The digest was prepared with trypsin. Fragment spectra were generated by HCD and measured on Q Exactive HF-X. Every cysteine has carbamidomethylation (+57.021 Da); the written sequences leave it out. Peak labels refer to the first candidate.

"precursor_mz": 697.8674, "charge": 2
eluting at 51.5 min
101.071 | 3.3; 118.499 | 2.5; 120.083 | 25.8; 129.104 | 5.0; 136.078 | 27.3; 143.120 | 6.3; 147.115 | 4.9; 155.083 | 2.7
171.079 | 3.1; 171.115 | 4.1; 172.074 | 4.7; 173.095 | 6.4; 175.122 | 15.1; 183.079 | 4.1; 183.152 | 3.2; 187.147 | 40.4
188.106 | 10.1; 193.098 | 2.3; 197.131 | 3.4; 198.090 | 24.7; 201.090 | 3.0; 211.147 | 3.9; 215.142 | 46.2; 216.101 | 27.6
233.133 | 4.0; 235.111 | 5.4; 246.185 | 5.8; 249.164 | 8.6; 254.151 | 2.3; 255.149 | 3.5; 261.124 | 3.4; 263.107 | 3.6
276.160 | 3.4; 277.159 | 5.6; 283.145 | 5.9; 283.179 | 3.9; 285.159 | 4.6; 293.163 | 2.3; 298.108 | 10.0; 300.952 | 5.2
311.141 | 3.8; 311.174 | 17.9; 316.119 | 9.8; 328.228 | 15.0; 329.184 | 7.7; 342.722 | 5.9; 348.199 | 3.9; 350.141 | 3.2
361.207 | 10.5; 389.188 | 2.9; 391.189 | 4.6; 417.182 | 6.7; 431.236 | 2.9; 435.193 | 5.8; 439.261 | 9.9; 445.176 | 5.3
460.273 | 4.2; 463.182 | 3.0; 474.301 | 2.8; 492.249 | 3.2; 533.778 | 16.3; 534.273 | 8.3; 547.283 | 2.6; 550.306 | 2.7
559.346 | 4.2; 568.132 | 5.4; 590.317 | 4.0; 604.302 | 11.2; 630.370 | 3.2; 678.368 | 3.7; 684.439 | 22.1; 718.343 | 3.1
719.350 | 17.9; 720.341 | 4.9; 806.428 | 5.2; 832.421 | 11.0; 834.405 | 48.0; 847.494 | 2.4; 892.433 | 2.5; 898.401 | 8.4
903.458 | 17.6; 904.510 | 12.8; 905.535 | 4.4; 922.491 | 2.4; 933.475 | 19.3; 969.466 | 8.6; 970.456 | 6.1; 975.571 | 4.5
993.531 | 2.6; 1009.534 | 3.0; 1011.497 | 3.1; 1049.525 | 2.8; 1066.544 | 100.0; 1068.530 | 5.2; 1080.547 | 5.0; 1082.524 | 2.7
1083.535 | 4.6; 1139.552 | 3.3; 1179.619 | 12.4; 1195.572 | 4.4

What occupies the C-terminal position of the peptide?
Arginine, i.e. R.

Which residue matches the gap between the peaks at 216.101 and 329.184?
The spacing comes out at 113.083. That corresponds to leucine or isoleucine (L/I), residue mass 113.084.

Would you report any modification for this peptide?
Nope.

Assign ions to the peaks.
  175.122 y1 +R
  550.306 y4 +FLD
  678.368 y5 +Q
  806.428 y6 +Q
  1066.544 y8 +PY
  533.778 y8(2+)
  590.317 y9(2+) +I
  216.101 b2 +NT
  329.184 b3 +I
  1049.525 y8-NH3
  198.090 b2-H2O
  311.174 b3-H2O
  188.106 a2
  389.188 internal PYQ
  101.071 Q immonium
  120.083 F immonium
  136.078 Y immonium

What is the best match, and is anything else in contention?
NTIPYQQFLDR (confident)

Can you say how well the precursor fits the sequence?
The m/z calculates to 697.8568, so the error is +15.2 ppm.

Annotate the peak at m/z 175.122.
m/z 175.122 = y1; the last residue (R), charge 1+.

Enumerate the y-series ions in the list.
y1, y4, y5, y6, y8 and y9.

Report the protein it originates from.
Deoxyribodipyrimidine photo-lyase (CNY62_02955, A0A1D2L5Q7, Brochothrix thermosphacta), residues 118 to 128.